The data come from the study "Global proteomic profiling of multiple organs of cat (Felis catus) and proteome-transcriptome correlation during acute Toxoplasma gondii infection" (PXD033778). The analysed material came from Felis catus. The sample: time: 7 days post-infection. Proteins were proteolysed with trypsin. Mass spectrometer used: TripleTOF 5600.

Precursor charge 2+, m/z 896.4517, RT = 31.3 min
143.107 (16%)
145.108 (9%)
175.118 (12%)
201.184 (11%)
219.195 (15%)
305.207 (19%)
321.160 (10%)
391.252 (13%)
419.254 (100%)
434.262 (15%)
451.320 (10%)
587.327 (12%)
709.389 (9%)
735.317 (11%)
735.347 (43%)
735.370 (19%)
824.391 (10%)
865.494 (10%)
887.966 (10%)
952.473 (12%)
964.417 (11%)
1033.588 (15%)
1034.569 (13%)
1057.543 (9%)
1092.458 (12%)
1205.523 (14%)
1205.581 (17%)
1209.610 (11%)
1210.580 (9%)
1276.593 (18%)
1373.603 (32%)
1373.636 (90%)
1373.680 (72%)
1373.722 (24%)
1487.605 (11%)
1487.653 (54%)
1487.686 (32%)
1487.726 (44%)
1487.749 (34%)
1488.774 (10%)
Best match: (+304.21)-NPAIQNDFSYYR
ID confidence: confident, 99%
Modifications: an iTRAQ 8-plex tag on the N-terminus | Monoisotopic mass: 1790.8895 Da | Mass error: -0.3 ppm | Intensity explained: 36% | Bond coverage: 7 of 11 | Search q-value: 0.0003 | Residues whose order the peaks leave open: N6-D7, F8-Y11
Assignments: 175.12 -> y1+; 321.16 -> y2-NH3+; 419.25 -> b1+; 735.35 -> y5+; 964.42 -> y7+; 1057.54 -> b7+; 1092.46 -> y8+; 1205.58 -> y9+; 1276.59 -> y10+; 1373.64 -> y11+